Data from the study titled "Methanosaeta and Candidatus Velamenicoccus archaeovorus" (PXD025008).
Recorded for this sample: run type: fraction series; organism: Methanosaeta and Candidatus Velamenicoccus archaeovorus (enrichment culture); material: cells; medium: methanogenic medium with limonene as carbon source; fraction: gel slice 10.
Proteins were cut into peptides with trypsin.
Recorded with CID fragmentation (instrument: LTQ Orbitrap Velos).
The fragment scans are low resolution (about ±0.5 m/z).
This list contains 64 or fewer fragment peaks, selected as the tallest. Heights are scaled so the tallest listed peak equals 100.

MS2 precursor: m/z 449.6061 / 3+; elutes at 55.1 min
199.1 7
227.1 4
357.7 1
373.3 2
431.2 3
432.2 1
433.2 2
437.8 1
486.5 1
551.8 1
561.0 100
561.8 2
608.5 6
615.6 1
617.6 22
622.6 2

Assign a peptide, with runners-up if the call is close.
LLSRFDEIILK
Estimated probability: 0.99

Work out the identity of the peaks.
615.6: y5
561.0: y9^2
227.1: b2
431.2: b7^2
608.5: y10-18^2
199.1: a2
617.6: y10^2 or b5

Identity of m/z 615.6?
Identity of m/z 615.6: y5 - the last 5 residues (EIILK), charge 1+.